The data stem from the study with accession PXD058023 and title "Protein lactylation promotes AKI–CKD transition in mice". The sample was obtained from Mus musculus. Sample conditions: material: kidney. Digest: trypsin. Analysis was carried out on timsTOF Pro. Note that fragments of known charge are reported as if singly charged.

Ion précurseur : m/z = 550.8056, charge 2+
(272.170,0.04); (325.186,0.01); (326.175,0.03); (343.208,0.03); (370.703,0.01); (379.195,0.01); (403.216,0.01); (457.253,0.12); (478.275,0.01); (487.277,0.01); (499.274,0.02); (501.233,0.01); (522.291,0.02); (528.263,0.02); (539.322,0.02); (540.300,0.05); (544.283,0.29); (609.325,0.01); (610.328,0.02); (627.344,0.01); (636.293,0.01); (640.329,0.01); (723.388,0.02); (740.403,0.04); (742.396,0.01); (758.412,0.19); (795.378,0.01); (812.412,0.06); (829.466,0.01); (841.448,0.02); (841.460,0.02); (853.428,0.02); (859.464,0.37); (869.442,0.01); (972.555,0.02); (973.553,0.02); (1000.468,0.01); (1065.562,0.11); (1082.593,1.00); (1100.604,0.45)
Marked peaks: y2 (272.170); y3 (343.208); y4 (457.253); y5 (544.283); y7 (859.464); y8 (972.555); b6 (758.412); y7-H2O (841.448); b3-H2O (325.186); b3-NH3 (326.175); b4-H2O (539.322); b4-NH3 (540.300); b5-NH3 (627.344); b6-H2O (740.403); b6-H2O²⁺ (370.703); b7-NH3 (812.412); parent (1100.604); internal TK[hydroxyisobutyryl]S (403.216)
Proposed peptide: QLTK[hydroxyisobutyryl]SNAPR 0.90
Molecular formula: C46H81N15O16
Theoretical neutral mass: 1099.5986 Da
Error: -1.7 ppm
Matched intensity: 55%
Cleavages seen: 6 of 8
Measured neutral mass: 1099.597 Da